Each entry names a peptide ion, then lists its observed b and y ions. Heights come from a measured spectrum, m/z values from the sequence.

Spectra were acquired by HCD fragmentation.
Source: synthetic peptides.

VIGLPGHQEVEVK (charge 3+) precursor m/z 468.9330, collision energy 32
• (147.11) 1041 "y1"
• (213.16) 887 "b2"
• (246.18) 1539 "y2"
• (270.18) 511 "b3"
• (375.22) 148 "y3"
• (383.27) 19 "b4"
• (434.73) 1647 "y7²⁺"
• (463.24) 609 "y8²⁺"
• (474.29) 251 "y4"
• (511.77) 10000 "y9²⁺"
• (568.31) 297 "y10²⁺"
• (596.82) 1215 "y11²⁺"
• (603.33) 294 "y5"
• (653.36) 374 "y12²⁺"
• (731.39) 618 "y6"
• (868.45) 324 "y7"
• (925.47) 559 "y8"
• (1022.53) 1207 "y9"
• (1159.61) 21 "b11"

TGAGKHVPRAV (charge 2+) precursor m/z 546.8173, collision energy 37
• (159.08) 2678 "b2"
• (230.11) 794 "b3"
• (287.14) 762 "b4"
• (339.71) 2269 "y6²⁺"
• (415.23) 667 "b5"
• (442.28) 9727 "y4"
• (467.78) 1196 "y9²⁺"
• (496.29) 1093 "y10²⁺"
• (541.35) 5615 "y5"
• (651.36) 1271 "b7"
• (678.40) 10000 "y6"
• (806.50) 992 "y7"
• (863.52) 2316 "y8"
• (934.56) 799 "y9"

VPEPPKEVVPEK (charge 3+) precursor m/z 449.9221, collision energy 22
• (147.11) 320 "y1"
• (197.13) 487 "b2"
• (324.69) 85 "b6²⁺"
• (326.17) 305 "b3"
• (350.70) 56 "y6²⁺"
• (373.21) 1165 "y3"
• (389.21) 232 "b7²⁺"
• (423.22) 85 "b4"
• (438.74) 218 "b8²⁺"
• (463.27) 96 "y8²⁺"
• (472.28) 232 "y4"
• (488.28) 152 "b9²⁺"
• (511.80) 4115 "y9²⁺"
• (571.34) 384 "y5"
• (576.32) 1060 "y10²⁺"
• (601.33) 80 "b11²⁺"
• (624.85) 10000 "y11²⁺"
• (648.37) 183 "b6"
• (700.39) 294 "y6"
• (876.48) 336 "b8"
• (925.54) 62 "y8"
• (975.55) 66 "b9"
• (1022.59) 529 "y9"

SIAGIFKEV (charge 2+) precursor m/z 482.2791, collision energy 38
• (118.09) 1306 "y1"
• (201.12) 10000 "b2"
• (247.13) 350 "y2"
• (272.16) 1053 "b3"
• (329.18) 956 "b4"
• (375.22) 5942 "y3"
• (522.29) 2991 "y4"
• (635.38) 414 "y5"
• (692.40) 1227 "y6"
• (763.43) 1517 "y7"

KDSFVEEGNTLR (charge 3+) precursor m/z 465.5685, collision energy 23
• (175.12) 1283 "y1"
• (244.13) 1383 "b2"
• (252.15) 246 "y4²⁺"
• (288.20) 1685 "y2"
• (289.15) 686 "b5²⁺"
• (331.16) 245 "b3"
• (345.18) 425 "y6²⁺"
• (353.67) 1092 "b6²⁺"
• (389.25) 2651 "y3"
• (409.70) 540 "y7²⁺"
• (418.20) 852 "b7²⁺"
• (446.71) 490 "b8²⁺"
• (459.24) 555 "y8²⁺"
• (478.23) 7461 "b4"
• (503.29) 2913 "y4"
• (560.32) 10000 "y5"
• (577.30) 9146 "b5"
• (689.36) 6997 "y6"
• (706.34) 6040 "b6"
• (818.40) 2900 "y7"
• (835.38) 1084 "b7"
• (892.40) 480 "b8"

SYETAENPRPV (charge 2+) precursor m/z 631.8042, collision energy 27
• (215.14) 2830 "y2"
• (251.10) 6255 "b2"
• (371.24) 456 "y3"
• (380.15) 2266 "b3"
• (442.24) 242 "y8²⁺"
• (468.29) 6582 "y4"
• (481.19) 958 "b4"
• (506.76) 388 "y9²⁺"
• (552.23) 390 "b5"
• (582.34) 4561 "y5"
• (681.27) 368 "b6"
• (711.38) 5547 "y6"
• (782.42) 6152 "y7"
• (795.32) 222 "b7"
• (883.46) 10000 "y8"
• (1012.51) 8335 "y9"
• (1048.47) 1943 "b9"

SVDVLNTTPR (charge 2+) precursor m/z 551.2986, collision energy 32
• (175.12) 290 "y1"
• (187.11) 6270 "b2"
• (272.17) 1392 "y2"
• (302.13) 7744 "b3"
• (351.20) 158 "y6²⁺"
• (373.22) 2181 "y3"
• (400.73) 26 "y7²⁺"
• (401.20) 1636 "b4"
• (474.27) 1604 "y4"
• (514.29) 167 "b5"
• (588.31) 6597 "y5"
• (628.33) 44 "b6"
• (701.39) 8188 "y6"
• (729.38) 28 "b7"
• (800.46) 2622 "y7"
• (915.49) 10000 "y8"
• (1014.56) 33 "y9"

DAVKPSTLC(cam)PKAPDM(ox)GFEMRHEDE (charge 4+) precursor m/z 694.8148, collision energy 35
• (148.06) 4673 "y1"
• (187.07) 10000 "b2"
• (263.09) 2224 "y2"
• (286.14) 6152 "b3"
• (350.19) 201 "b7²⁺"
• (392.13) 435 "y3"
• (408.67) 1120 "y6²⁺"
• (414.23) 1423 "b4"
• (473.19) 741 "y7²⁺"
• (486.74) 220 "b9²⁺"
• (511.29) 646 "b5"
• (529.19) 1678 "y4"
• (546.72) 693 "y8²⁺"
• (575.24) 859 "y9²⁺"
• (598.32) 698 "b6"
• (599.32) 325 "b11²⁺"
• (602.26) 292 "y15³⁺"
• (634.84) 1235 "b12²⁺"
• (648.75) 1389 "y10²⁺"
• (685.29) 2109 "y5"
• (699.37) 2448 "b7"
• (740.88) 1881 "b14²⁺"
• (750.02) 340 "b20³⁺"
• (754.79) 3196 "y12²⁺"
• (788.34) 2122 "y20³⁺"
• (790.31) 2091 "y13²⁺"
• (812.45) 2085 "b8"
• (816.33) 3401 "y6"
• (831.04) 345 "y21³⁺"
• (902.89) 2749 "y15²⁺"
• (945.37) 3523 "y7"
• (972.48) 1274 "b9"
• (982.90) 905 "y16²⁺"
• (1092.44) 760 "y8"
• (1133.48) 501 "y19²⁺"
• (1149.46) 1250 "y9"

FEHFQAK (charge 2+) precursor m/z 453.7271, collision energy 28
• (147.11) 1361 "y1"
• (218.15) 1036 "y2"
• (277.12) 1769 "b2"
• (315.67) 10000 "y5²⁺"
• (345.16) 40 "b5²⁺"
• (346.21) 804 "y3"
• (380.19) 1737 "y6²⁺"
• (414.18) 1217 "b3"
• (493.28) 3003 "y4"
• (561.25) 366 "b4"
• (630.34) 6040 "y5"
• (689.30) 696 "b5"
• (759.38) 1255 "y6"
• (760.34) 1067 "b6"

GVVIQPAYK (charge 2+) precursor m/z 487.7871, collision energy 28
• (147.11) 2391 "y1"
• (157.10) 5708 "b2"
• (256.17) 4846 "b3"
• (310.18) 718 "y2"
• (360.21) 423 "y6²⁺"
• (369.25) 476 "b4"
• (409.74) 2416 "y7²⁺"
• (478.27) 10000 "y4"
• (606.32) 6250 "y5"
• (719.41) 9590 "y6"
• (818.48) 8325 "y7"

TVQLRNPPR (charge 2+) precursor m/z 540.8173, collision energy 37
• (175.12) 7046 "y1"
• (201.12) 4678 "b2"
• (272.17) 1466 "y2"
• (320.19) 271 "y5²⁺"
• (329.18) 3743 "b3"
• (356.71) 847 "b6²⁺"
• (369.22) 10000 "y3"
• (376.73) 1084 "y6²⁺"
• (440.76) 1595 "y7²⁺"
• (442.27) 520 "b4"
• (483.27) 5894 "y4"
• (490.29) 1583 "y8²⁺"
• (598.37) 4136 "b5"
• (639.37) 402 "y5"
• (712.41) 9102 "b6"
• (752.45) 612 "y6"
• (809.46) 623 "b7"
• (880.51) 1085 "y7"
• (906.52) 1091 "b8"

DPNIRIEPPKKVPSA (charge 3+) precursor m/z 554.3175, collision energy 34
• (177.09) 939 "y2"
• (213.09) 956 "b2"
• (274.14) 6521 "y3"
• (298.66) 1048 "b5²⁺"
• (327.13) 635 "b3"
• (355.20) 315 "b6²⁺"
• (363.73) 1526 "y7²⁺"
• (373.21) 832 "y4"
• (412.26) 10000 "y8²⁺"
• (419.72) 1818 "b7²⁺"
• (440.21) 170 "b4"
• (468.25) 436 "b8²⁺"
• (501.30) 777 "y5"
• (596.32) 1015 "b5"
• (611.37) 724 "y11²⁺"
• (629.40) 931 "y6"
• (644.87) 643 "b11²⁺"
• (667.91) 1075 "y12²⁺"
• (694.41) 1539 "b12²⁺"
• (709.40) 828 "b6"
• (724.93) 1938 "y13²⁺"
• (726.45) 3128 "y7"
• (773.46) 247 "y14²⁺"
• (823.50) 2343 "y8"
• (838.44) 4832 "b7"
• (1160.64) 188 "b10"

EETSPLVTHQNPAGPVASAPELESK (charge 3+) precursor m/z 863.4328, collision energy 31
• (147.11) 1121 "y1"
• (234.14) 1755 "y2"
• (259.09) 3022 "b2"
• (360.14) 1005 "b3"
• (363.19) 1074 "y3"
• (447.17) 553 "b4"
• (476.27) 1396 "y4"
• (564.30) 2981 "y11²⁺"
• (592.81) 461 "y12²⁺"
• (676.86) 1680 "y14²⁺"
• (702.37) 10000 "y6"
• (731.35) 807 "b14²⁺"
• (756.38) 488 "b7"
• (773.40) 3672 "y7"
• (857.43) 546 "b8"
• (860.44) 6812 "y8"
• (866.44) 739 "y17²⁺"
• (916.96) 988 "y18²⁺"
• (931.47) 7974 "y9"
• (966.49) 795 "y19²⁺"
• (994.48) 565 "b9"
• (1030.54) 1322 "y10"
• (1071.56) 3564 "y21²⁺"
• (1115.08) 1036 "y22²⁺"
• (1122.54) 564 "b10"
• (1127.59) 3557 "y11"
• (1165.60) 1176 "y23²⁺"
• (1184.62) 4990 "y12"
• (1236.59) 1691 "b11"
• (1255.65) 986 "y13"
• (1352.71) 1932 "y14"
• (1404.68) 885 "b13"
• (1461.70) 1626 "b14"